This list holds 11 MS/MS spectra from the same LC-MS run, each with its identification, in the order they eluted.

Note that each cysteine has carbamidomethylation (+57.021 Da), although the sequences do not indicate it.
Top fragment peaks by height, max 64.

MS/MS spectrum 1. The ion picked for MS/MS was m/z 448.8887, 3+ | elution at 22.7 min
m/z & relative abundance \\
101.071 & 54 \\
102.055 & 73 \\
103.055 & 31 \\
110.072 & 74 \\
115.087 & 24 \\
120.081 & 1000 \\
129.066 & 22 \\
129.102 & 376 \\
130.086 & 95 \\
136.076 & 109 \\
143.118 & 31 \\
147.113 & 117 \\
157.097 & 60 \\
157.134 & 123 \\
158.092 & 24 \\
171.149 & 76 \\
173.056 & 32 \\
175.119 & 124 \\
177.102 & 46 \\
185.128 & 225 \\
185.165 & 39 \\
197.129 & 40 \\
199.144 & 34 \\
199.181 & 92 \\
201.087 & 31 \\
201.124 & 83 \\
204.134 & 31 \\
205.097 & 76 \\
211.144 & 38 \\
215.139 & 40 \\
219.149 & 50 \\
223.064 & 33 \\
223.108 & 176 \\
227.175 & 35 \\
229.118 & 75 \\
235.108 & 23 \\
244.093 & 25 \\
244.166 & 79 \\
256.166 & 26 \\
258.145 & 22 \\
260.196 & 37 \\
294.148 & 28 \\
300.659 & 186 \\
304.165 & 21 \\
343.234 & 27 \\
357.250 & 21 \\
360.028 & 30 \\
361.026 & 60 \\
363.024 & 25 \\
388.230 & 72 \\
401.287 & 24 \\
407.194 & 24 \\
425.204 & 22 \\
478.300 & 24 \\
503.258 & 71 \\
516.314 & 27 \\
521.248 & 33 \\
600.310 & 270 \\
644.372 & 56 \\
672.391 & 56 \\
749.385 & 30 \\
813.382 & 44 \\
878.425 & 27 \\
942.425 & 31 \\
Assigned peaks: 147.113: y1, 294.148: y2, 813.382: y6, 407.194: y6²⁺, 942.425: y7, 521.248: y8²⁺, 205.097: b2, 304.165: b3, 129.102: y1-H2O, 130.086: y1-NH3, 749.385: y6-CH4SO, 878.425: y7-CH4SO, 177.102: a2, 256.166: internal GVV, 102.055: imm(E), 120.081: imm(F)
Leading candidate: FGVVEFDEKM(ox)K
Estimated probability: 0.99
Matched intensity: 41%
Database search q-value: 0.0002
Source protein: Glucose-1-phosphate thymidylyltransferase (rmlA, B6EPD6)
Measured neutral mass: 1343.644 Da
Order not fixed by the main ion series: F1-G2, F6-K9

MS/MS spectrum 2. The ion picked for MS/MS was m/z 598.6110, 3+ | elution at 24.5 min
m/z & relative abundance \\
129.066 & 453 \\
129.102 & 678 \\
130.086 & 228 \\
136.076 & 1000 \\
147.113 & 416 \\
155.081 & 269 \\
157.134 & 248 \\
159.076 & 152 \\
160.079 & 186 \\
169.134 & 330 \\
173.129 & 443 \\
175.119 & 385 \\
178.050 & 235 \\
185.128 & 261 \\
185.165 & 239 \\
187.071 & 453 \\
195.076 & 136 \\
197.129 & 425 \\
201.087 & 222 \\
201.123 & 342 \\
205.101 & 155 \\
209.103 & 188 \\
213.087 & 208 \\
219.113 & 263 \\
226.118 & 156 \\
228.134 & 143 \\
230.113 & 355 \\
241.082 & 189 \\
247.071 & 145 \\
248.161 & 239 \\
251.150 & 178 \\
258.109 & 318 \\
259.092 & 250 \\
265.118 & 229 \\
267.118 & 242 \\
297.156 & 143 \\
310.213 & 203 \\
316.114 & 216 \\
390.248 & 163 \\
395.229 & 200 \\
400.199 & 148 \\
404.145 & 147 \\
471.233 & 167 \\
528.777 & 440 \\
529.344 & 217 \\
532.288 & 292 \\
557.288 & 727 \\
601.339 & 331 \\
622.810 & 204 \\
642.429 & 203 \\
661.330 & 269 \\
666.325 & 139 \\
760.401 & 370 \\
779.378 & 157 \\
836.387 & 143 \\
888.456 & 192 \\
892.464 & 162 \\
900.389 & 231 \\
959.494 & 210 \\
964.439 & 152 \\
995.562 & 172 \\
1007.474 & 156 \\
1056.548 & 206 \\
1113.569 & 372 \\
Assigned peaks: 147.113: y1, 248.161: y2, 395.229: y3, 532.288: y4, 661.330: y5, 760.401: y6, 888.456: y7, 959.494: y8, 1056.548: y9, 528.777: y9²⁺, 1113.569: y10, 557.288: y10²⁺, 622.810: y11²⁺, 129.066: b2, 258.109: b3, 129.102: y1-H2O, 130.086: y1-NH3, 230.113: a3, 226.118: internal GPA, 297.156: internal PAQ, 316.114: internal GEE, 136.076: imm(Y)
Leading candidate: AGEEYMGPAQVEHFTK
Estimated probability: 0.99
Matched intensity: 45%
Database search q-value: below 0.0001
Source protein: RNA polymerase-binding transcription factor DksA (dksA, B6ELD7)
Measured neutral mass: 1792.811 Da
Order not fixed by the main ion series: A1-G2, E4-Y5

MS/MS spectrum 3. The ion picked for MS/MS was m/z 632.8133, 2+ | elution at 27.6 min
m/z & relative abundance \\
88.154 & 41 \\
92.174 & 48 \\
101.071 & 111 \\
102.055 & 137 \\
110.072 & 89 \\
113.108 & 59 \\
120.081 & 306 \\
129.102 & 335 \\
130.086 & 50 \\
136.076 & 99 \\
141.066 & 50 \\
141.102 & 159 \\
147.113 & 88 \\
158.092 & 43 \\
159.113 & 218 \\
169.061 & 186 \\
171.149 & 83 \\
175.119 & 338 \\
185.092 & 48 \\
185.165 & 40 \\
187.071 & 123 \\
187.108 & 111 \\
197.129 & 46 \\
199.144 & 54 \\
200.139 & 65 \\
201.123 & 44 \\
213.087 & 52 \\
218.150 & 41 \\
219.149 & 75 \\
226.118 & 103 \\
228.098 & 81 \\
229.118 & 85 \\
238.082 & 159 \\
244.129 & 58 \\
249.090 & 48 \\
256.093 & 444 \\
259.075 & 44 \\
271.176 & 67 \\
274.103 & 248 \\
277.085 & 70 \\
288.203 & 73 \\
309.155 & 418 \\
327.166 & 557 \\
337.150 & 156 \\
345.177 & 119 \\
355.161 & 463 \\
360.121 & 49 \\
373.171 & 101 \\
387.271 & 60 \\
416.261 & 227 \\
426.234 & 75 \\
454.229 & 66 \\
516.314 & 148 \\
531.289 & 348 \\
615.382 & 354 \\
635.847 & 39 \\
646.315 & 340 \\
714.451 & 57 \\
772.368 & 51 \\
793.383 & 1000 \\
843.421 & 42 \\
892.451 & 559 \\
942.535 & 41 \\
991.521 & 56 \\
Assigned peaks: 175.119: y1, 288.203: y2, 416.261: y3, 531.289: y4, 646.315: y5, 793.383: y6, 892.451: y7, 991.521: y8, 187.071: b2, 274.103: b3, 373.171: b4, 158.092: y1-NH3, 271.176: y2-NH3, 169.061: b2-H2O, 256.093: b3-H2O, 355.161: b4-H2O, 454.229: b5-H2O, 102.055: a1, 345.177: a4, 159.113: internal SV-CO, 171.149: internal VV-CO, 187.108: internal SV, 199.144: internal VV, 226.118: internal GSV-H2O, 244.129: internal GSV, 101.071: imm(Q), 120.081: imm(F)
Leading candidate: EGSVVFDDQIR
Estimated probability: 0.99
Matched intensity: 60%
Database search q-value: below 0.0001
Source protein: Glutamate--tRNA ligase (gltX, B6EJQ3)
Measured neutral mass: 1263.612 Da
Order not fixed by the main ion series: E1-G2
Probable second peptide in the scan: LKEQSEQINNVVEVIR (3+, m/z 633.35): 387.271: y3, 516.314: y4, 615.382: y5, 714.451: y6, 843.421: b7, 942.535: y8

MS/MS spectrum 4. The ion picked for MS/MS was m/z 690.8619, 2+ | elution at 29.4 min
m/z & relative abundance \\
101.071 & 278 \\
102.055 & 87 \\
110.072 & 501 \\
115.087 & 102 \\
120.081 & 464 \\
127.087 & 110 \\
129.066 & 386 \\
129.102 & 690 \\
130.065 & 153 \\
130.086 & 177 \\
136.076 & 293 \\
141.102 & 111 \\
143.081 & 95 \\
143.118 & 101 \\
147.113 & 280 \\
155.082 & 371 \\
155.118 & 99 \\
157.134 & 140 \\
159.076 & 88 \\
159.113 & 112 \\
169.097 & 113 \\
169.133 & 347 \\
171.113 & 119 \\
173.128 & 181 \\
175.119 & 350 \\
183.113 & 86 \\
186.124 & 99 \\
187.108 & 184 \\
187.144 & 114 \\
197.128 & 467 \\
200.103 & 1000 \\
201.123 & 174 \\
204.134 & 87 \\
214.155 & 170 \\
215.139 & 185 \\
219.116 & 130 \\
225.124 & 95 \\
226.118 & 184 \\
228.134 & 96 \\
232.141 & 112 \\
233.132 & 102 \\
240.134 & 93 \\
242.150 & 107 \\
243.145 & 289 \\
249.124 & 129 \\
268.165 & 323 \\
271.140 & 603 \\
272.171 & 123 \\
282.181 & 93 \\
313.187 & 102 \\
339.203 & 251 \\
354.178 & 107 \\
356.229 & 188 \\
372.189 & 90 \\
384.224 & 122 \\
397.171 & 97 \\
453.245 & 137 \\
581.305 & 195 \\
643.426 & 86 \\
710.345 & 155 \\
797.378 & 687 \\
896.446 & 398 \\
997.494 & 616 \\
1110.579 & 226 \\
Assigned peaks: 175.119: y1, 232.141: y2, 581.305: y5, 710.345: y6, 797.378: y7, 896.446: y8, 997.494: y9, 1110.579: y10, 129.066: b2, 200.103: b3, 271.140: b4, 384.224: b5, 101.071: a2, 243.145: a4, 356.229: a5, 102.055: imm(E), 120.081: imm(F)
Leading candidate: GAAALTVSETTFGR
Estimated probability: 0.99
Matched intensity: 43%
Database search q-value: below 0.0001
Source protein: Large ribosomal subunit protein uL4 (rplD, B6EPS6)
Measured neutral mass: 1379.709 Da
Order not fixed by the main ion series: G1-A2, T10-F12

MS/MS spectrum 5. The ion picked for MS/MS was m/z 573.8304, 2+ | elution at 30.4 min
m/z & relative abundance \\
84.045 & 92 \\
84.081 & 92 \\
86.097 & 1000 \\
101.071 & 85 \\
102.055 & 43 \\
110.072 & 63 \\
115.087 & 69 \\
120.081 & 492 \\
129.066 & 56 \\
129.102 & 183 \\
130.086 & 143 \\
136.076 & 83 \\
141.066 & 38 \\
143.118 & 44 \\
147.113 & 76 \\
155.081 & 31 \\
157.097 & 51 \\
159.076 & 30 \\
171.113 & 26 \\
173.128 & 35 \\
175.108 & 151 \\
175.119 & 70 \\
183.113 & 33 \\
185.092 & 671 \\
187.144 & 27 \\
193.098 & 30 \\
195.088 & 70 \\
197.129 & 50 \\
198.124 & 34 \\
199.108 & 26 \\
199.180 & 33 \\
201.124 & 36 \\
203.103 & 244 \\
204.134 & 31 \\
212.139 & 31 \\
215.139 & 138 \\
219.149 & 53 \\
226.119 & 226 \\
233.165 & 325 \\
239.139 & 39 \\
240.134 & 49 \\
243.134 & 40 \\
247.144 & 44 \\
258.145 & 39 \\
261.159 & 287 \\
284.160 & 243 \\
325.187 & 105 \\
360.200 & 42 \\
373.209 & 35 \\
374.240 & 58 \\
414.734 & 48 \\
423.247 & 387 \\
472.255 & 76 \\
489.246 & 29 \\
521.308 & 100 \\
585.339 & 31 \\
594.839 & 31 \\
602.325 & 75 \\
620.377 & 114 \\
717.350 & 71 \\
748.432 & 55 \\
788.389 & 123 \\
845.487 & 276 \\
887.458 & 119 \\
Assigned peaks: 147.113: y1, 204.134: y2, 261.159: y3, 374.240: y4, 521.308: y5, 620.377: y6, 748.432: y7, 845.487: y8, 423.247: y8²⁺, 203.103: b2, 129.102: y1-H2O, 130.086: y1-NH3, 414.734: y8-NH3²⁺, 185.092: b2-H2O, 284.160: b3-H2O, 175.108: a2, 143.118: internal IG-CO, 171.113: internal IG, 173.128: internal TV-CO, 183.113: internal TV-H2O, 197.129: internal VP, 198.124: internal PQ-CO, 201.124: internal TV, 219.149: internal VF-CO, 226.119: internal PQ, 247.144: internal VF, 325.187: internal VPQ, 472.255: internal PQVF, 585.339: internal PQVFI, 84.045: imm(Q-NH3), 84.081: imm(K-NH3), 86.097: imm(L/I), 101.071: imm(Q), 120.081: imm(F)
Leading candidate: TTVPQVFIGGK
Estimated probability: 0.99
Matched intensity: 75%
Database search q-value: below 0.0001
Source protein: Hybrid peroxiredoxin (Thioredoxin reductase) (VSAL_I2713, B6EM34)
Measured neutral mass: 1145.646 Da
Order not fixed by the main ion series: none

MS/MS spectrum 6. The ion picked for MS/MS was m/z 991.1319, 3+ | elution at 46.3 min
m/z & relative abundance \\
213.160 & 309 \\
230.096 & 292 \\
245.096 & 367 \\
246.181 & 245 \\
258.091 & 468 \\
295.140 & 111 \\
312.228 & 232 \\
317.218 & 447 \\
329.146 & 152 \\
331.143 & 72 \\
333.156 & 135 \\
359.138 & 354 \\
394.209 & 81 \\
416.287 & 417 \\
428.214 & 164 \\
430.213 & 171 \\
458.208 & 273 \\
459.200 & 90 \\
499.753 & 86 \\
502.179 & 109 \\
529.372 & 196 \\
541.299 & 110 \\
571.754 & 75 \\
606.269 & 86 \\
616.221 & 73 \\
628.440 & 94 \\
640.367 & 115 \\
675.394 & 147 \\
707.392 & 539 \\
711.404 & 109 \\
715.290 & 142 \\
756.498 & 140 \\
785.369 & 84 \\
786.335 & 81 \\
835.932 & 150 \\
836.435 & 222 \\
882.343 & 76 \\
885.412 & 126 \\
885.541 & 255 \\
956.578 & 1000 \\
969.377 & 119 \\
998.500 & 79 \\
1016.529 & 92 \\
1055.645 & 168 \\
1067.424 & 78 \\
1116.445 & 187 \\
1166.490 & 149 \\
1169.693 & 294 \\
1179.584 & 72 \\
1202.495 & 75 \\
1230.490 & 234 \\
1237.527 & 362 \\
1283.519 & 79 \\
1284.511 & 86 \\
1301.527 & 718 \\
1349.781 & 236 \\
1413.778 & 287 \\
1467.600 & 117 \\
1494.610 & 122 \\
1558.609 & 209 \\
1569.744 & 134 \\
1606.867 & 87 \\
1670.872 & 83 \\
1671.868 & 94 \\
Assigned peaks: 246.181: y2, 317.218: y3, 416.287: y4, 529.372: y5, 628.440: y6, 756.498: y7, 885.541: y8, 956.578: y9, 1055.645: y10, 1169.693: y11, 1413.778: y13, 707.392: y13²⁺, 1670.872: y15, 835.932: y15²⁺, 333.156: b3, 1067.424: b9, 1230.490: b10, 1301.527: b11, 1558.609: b13, 1349.781: y13-CH4SO, 675.394: y13-CH4SO²⁺, 1606.867: y15-CH4SO, 1166.490: b10-CH4SO, 1237.527: b11-CH4SO, 1283.519: b11-H2O, 1284.511: b11-NH3, 1494.610: b13-CH4SO, 1202.495: a10, 213.160: internal VI, 230.096: internal PC-CO, 245.096: internal PM(ox), 258.091: internal PC, 312.228: internal VIV, 329.146: internal AEQ, 359.138: internal PM(ox)N, 428.214: internal VAEQ, 458.208: internal PM(ox)NV, 459.200: internal SHYA, 502.179: internal PCPM(ox), 616.221: internal PCPM(ox)N, 715.290: internal PCPM(ox)NV, 836.435: y15²⁺ isotope, 1671.868: y15 isotope
Leading candidate: GQFSM(ox)EFSHYAPCPM(ox)NVAEQVIVAVK
Estimated probability: 0.99
Matched intensity: 83%
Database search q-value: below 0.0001
Source protein: Elongation factor G (fusA, B6ENH1)
Measured neutral mass: 2970.374 Da
Order not fixed by the main ion series: G1-F3, S4-H9, P12-C13, P14-M15, V25-K26

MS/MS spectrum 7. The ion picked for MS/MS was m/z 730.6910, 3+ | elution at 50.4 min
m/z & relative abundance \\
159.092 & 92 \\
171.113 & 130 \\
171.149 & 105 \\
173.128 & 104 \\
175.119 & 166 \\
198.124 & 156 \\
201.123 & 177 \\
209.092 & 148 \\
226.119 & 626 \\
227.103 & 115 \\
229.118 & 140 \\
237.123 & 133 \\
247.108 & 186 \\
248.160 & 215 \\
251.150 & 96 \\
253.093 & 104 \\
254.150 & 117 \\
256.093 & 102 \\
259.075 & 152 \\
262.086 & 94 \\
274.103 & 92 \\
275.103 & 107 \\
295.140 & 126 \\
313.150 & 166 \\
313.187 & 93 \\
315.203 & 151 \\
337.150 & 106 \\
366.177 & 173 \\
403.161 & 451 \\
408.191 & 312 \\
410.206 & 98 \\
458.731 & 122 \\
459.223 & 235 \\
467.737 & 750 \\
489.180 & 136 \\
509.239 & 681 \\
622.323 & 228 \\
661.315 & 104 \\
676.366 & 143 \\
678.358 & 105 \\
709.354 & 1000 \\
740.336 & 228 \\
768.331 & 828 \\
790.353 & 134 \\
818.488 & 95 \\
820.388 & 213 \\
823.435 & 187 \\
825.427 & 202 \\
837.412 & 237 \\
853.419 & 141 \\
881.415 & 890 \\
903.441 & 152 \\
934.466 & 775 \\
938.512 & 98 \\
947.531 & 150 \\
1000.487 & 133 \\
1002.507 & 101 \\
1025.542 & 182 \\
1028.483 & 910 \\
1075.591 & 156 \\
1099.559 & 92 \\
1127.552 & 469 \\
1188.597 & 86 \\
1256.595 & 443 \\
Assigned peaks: 248.160: y2, 408.191: y3, 509.239: y4, 622.323: y5, 709.354: y6, 837.412: y7, 934.466: y8, 467.737: y8²⁺, 275.103: b2, 403.161: b3, 768.331: b6, 881.415: b7, 1028.483: b8, 1127.552: b9, 1256.595: b10, 820.388: y7-NH3, 410.206: y7-H2O²⁺, 458.731: y8-H2O²⁺, 459.223: y8-NH3²⁺, 247.108: a2, 740.336: a6, 853.419: a7, 1000.487: a8, 1099.559: a9, 173.128: internal SI-CO, 198.124: internal PQ-CO, 201.123: internal SI, 209.092: internal EP-H2O, 226.119: internal PQ, 227.103: internal EP, 229.118: internal LD, 251.150: internal HL, 253.093: internal DH, 262.086: internal TC, 295.140: internal PQS-H2O, 313.150: internal PQS, 366.177: internal LDH
Leading candidate: (pyro)-QYQLDHLFVEPQSITCTK
Estimated probability: 0.99
Matched intensity: 78%
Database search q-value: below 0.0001
Source protein: Bisucaberin biosynthesis protein C (bibC, B6EP94)
Measured neutral mass: 2189.051 Da
Order not fixed by the main ion series: Q1-Y2, L4-H6, T17-K18
Probable second peptide in the scan: VVNVGDEVEVM(ox)VLEIDEER (3+, m/z 730.36): 175.119: y1, 313.187: b3, 661.315: y5, 790.353: y6, 903.441: y7, 1002.507: y8

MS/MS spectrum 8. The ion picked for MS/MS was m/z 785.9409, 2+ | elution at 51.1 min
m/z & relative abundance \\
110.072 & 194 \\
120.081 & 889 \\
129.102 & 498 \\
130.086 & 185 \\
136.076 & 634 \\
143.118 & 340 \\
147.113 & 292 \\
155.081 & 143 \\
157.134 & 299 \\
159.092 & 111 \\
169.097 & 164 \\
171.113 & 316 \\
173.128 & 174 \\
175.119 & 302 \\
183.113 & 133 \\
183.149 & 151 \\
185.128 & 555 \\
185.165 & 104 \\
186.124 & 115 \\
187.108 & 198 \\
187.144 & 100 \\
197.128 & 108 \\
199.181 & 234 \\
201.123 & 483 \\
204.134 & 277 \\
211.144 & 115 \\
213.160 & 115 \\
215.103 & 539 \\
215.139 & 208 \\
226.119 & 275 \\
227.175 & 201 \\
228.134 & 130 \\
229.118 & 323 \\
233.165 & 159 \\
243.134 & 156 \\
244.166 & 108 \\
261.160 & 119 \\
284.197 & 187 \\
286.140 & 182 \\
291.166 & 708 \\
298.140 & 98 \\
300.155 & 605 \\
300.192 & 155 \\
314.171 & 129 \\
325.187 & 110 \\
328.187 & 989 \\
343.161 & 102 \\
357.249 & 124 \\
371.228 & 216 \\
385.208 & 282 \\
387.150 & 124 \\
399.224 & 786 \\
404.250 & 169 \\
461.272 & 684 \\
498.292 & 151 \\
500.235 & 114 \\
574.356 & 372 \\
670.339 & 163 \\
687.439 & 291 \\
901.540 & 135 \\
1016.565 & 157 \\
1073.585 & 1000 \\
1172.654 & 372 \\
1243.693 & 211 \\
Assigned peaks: 147.113: y1, 204.134: y2, 291.166: y3, 404.250: y4, 461.272: y5, 574.356: y6, 687.439: y7, 901.540: y9, 1016.565: y10, 1073.585: y11, 1172.654: y12, 1243.693: y13, 215.103: b2, 328.187: b3, 399.224: b4, 498.292: b5, 670.339: b7, 129.102: y1-H2O, 130.086: y1-NH3, 186.124: y2-H2O, 187.108: a2, 300.192: a3, 371.228: a4, 143.118: internal AV-CO, 157.134: internal IA-CO, 171.113: internal AV, 173.128: internal IS-CO, 183.113: internal IS-H2O, 185.128: internal IA, 185.165: internal VL-CO, 199.181: internal LL-CO, 201.123: internal IS, 213.160: internal VL, 227.175: internal LL, 228.134: internal AVG, 229.118: internal DI, 284.197: internal IAV, 300.155: internal DIA, 343.161: internal AVGD, 387.150: internal VGDD
Leading candidate: VDIAVGDDVLLGISGK
Estimated probability: 0.99
Matched intensity: 72%
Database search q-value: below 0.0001
Source protein: tRNA-modifying protein YgfZ (VSAL_I2535, B6EKN9)
Measured neutral mass: 1569.867 Da
Order not fixed by the main ion series: V1-D2, D8-V9

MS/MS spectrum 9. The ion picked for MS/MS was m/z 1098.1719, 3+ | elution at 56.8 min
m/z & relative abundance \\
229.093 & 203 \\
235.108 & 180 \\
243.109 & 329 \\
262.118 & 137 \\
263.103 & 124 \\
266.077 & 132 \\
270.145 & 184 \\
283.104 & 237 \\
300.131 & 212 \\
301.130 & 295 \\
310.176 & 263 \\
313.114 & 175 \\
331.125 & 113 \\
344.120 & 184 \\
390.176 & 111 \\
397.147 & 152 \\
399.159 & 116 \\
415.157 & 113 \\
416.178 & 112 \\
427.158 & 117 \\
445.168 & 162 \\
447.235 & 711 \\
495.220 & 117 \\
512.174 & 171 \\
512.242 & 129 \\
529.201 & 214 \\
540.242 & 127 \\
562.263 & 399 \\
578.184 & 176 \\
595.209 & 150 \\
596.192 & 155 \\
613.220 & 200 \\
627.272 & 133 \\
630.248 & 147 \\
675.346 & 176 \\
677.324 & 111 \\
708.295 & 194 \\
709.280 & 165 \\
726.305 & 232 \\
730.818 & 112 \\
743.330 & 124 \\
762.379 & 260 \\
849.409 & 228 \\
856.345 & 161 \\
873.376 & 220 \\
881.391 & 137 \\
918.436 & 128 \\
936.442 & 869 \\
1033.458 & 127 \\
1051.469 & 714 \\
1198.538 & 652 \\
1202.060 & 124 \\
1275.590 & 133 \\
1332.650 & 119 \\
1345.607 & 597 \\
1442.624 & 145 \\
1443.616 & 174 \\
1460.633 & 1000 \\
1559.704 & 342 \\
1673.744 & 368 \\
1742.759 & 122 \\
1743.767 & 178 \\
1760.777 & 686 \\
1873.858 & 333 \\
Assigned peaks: 310.176: y2, 447.235: y3, 562.263: y4, 675.346: y5, 762.379: y6, 849.409: y7, 936.442: y8, 1051.469: y9, 1198.538: y10, 1345.607: y11, 1460.633: y12, 730.818: y12²⁺, 1559.704: y13, 1673.744: y14, 1760.777: y15, 1873.858: y16, 1202.060: y21²⁺, 1275.590: y22²⁺, 300.131: b3, 529.201: b5, 630.248: b6, 743.330: b7, 918.436: y8-H2O, 1033.458: y9-H2O, 1442.624: y12-H2O, 1443.616: y12-NH3, 1742.759: y15-H2O, 283.104: b3-NH3, 397.147: b4-NH3, 512.174: b5-NH3, 613.220: b6-NH3, 726.305: b7-NH3, 873.376: b8-NH3, 229.093: internal NN, 235.108: internal DF-CO, 243.109: internal NQ, 262.118: internal FN, 263.103: internal DF, 301.130: internal HY, 313.114: internal NDT-H2O, 331.125: internal NDT, 344.120: internal NND, 390.176: internal FNQ, 415.157: internal ANND, 416.178: internal SNVD, 445.168: internal NNDT, 1743.767: y15-H2O isotope
Leading candidate: NANNDTLFNQSSLLSNVDFFDSSSLDHYK
Estimated probability: 0.99
Matched intensity: 84%
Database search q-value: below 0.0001
Source protein: L-2,4-diaminobutyrate decarboxylase (VSAL_I0134, B6EP92)
Measured neutral mass: 3291.494 Da
Order not fixed by the main ion series: N1-N3, N4-D5, N9-L13, Y28-K29

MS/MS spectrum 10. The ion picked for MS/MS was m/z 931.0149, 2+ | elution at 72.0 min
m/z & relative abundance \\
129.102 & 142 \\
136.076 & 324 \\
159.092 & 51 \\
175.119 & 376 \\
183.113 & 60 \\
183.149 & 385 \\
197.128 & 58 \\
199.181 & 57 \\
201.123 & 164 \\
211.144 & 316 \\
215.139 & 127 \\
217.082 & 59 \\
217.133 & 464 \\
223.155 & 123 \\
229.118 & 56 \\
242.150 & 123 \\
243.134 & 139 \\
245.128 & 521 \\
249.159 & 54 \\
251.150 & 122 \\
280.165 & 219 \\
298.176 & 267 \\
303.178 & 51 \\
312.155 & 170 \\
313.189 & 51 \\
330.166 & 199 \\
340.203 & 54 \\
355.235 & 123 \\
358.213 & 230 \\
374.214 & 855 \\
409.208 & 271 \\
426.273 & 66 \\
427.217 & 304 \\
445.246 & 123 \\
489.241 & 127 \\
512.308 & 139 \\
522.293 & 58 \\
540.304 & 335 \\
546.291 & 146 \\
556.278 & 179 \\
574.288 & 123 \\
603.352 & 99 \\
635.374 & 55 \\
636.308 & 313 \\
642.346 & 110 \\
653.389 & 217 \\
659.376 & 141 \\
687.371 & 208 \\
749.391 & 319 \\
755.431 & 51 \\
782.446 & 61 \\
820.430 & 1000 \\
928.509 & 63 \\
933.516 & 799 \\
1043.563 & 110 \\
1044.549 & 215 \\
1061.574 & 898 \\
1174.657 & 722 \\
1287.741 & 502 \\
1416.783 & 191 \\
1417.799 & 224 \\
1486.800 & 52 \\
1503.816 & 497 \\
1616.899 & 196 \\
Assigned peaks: 175.119: y1, 303.178: y2, 374.214: y3, 489.241: y4, 636.308: y5, 749.391: y6, 820.430: y7, 933.516: y8, 1061.574: y9, 1174.657: y10, 1287.741: y11, 1416.783: y12, 1503.816: y13, 1616.899: y14, 245.128: b2, 358.213: b3, 445.246: b4, 574.288: b5, 687.371: b6, 928.509: b8, 1043.563: y9-H2O, 1044.549: y9-NH3, 635.374: y11-H2O²⁺, 1486.800: y13-NH3, 340.203: b3-H2O, 556.278: b5-H2O, 782.446: b7-H2O, 217.133: a2, 546.291: a5, 659.376: a6, 183.113: internal LS-H2O, 183.149: internal PL-CO, 201.123: internal LS, 211.144: internal PL, 215.139: internal EL-CO, 217.082: internal SE, 242.150: internal LQ, 243.134: internal EL, 280.165: internal PLS-H2O, 298.176: internal PLS, 312.155: internal LSE-H2O, 313.189: internal QIA, 330.166: internal LSE, 355.235: internal LLQ, 426.273: internal LQIA, 427.217: internal PLSE, 540.304: internal PLSEL, 653.389: internal PLSELL, 1417.799: y12 isotope
Leading candidate: FPLSELLQIAIFDAQR
Estimated probability: 0.99
Matched intensity: 88%
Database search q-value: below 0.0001
Source protein: Dual-action ribosomal maturation protein DarP (darP, B6EM95)
Measured neutral mass: 1860.015 Da
Order not fixed by the main ion series: F1-P2

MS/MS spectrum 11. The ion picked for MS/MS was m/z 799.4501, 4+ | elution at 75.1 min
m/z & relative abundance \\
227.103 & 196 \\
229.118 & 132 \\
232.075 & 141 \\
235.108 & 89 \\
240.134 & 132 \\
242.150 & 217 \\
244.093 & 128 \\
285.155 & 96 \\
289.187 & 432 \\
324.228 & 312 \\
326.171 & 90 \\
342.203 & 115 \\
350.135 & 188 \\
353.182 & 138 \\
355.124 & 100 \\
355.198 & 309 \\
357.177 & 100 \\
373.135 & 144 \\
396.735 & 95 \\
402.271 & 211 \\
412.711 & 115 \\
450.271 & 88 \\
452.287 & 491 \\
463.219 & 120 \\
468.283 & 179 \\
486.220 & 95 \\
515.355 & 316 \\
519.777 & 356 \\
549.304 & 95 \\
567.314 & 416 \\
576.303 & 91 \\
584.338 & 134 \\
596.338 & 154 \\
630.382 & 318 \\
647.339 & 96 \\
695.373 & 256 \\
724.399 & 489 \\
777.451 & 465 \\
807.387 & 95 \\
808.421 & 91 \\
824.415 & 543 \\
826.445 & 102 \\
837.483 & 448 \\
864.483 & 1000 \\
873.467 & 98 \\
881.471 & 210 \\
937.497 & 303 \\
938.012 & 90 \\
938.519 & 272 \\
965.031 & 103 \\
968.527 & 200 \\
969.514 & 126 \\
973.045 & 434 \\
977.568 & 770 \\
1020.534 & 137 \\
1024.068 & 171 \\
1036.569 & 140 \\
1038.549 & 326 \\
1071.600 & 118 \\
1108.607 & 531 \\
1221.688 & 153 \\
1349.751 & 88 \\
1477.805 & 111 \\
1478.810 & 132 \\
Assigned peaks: 289.187: y3, 402.271: y4, 515.355: y5, 630.382: y6, 777.451: y7, 864.483: y8, 977.568: y9, 1108.607: y10, 1221.688: y11, 1349.751: y12, 1477.805: y13, 973.045: y17²⁺, 1036.569: b9, 1071.600: y19-NH3²⁺, 324.228: internal PLL, 342.203: internal DLL, 350.135: internal SFD, 355.124: internal DQE-H2O, 355.198: internal PEK, 357.177: internal LQD, 373.135: internal DQE, 452.287: internal PLLQ, 463.219: internal LSFD, 468.283: internal PEKI, 486.220: internal DQEL, 567.314: internal PLLQD, 596.338: internal PEKIQ, 695.373: internal PLLQDQ, 724.399: internal PEKIQQ, 1478.810: y13 isotope
Leading candidate: LVPLLQDQELTPEKIQQLMLSFDLLAAK
Estimated probability: 0.90
Matched intensity: 60%
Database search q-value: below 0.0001
Source protein: Lipoprotein (VSAL_I2040, B6EHR3)
Measured neutral mass: 3193.771 Da
Order not fixed by the main ion series: L1-E9, L10-T11, P12-I15, A26-K28

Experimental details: Organism of origin: Aliivibrio salmonicida LFI1238. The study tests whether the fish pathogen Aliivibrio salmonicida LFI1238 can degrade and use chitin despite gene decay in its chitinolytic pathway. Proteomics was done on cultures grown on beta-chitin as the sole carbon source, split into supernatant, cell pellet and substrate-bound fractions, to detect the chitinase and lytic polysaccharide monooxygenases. The sample: strain: LFI1238; medium: minimal medium with 1% beta-chitin as sole carbon source; time: mid-exponential phase. Proteolytic enzyme: trypsin. Fragmentation: HCD; instrument: Q Exactive.